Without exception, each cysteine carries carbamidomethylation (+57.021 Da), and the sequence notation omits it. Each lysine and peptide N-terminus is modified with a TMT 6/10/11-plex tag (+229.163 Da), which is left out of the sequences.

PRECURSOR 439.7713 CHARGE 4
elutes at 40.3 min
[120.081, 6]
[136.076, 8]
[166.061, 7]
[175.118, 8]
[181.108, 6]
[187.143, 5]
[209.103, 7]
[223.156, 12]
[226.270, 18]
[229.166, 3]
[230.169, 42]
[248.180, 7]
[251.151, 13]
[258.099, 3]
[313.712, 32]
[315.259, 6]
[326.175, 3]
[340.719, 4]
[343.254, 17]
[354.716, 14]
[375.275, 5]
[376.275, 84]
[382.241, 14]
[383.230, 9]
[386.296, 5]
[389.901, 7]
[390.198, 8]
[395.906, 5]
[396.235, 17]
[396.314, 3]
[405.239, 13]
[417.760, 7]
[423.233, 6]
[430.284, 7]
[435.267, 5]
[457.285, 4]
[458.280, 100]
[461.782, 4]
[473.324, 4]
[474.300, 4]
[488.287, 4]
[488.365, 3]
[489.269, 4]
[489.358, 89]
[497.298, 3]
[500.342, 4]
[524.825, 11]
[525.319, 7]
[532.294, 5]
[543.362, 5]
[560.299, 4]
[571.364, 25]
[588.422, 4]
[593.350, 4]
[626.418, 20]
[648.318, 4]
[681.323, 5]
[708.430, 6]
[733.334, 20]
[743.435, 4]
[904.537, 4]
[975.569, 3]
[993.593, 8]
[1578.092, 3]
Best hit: LDIHTLAHHLK - 99%
Modified residues: only the fixed ones; Formula: C75[13C]8H136N20[15N]2O19; Precursor error: -0.0 ppm; Species: Homo sapiens; Neutral mass: 1755.056 Da; Order not fixed by the main ion series: none
Fragment assignments:
  181.108 internal-AH-28
  209.103 internal-AH
  223.156 internal-IH-28
  230.169 cleaved tag
  251.151 internal-IH
  313.712 y3^2
  315.259 a1
  343.254 b1
  354.716 b4^2
  376.275 y1
  382.241 y4^2
  395.906 y8^3
  396.235 b5-18^2
  405.239 b5^2
  417.760 y5^2
  423.233 internal-HTLA
  430.284 a2
  435.267 prec-18^4
  458.280 b2
  461.782 b6^2
  474.300 y6^2
  489.358 y2
  497.298 b7^2
  524.825 y7^2
  571.364 b3
  593.350 y8^2
  626.418 y3
  904.537 b6-18
  993.593 b7

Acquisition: Sample organism: Homo sapiens. Sample conditions: strain: SaOS-2; material: osteosarcoma cells; tmt mix: MST4 overexpression and empty vector control, three replicates each. Cleavage enzyme: trypsin. MS2 spectra: HCD, acquired on Orbitrap Fusion.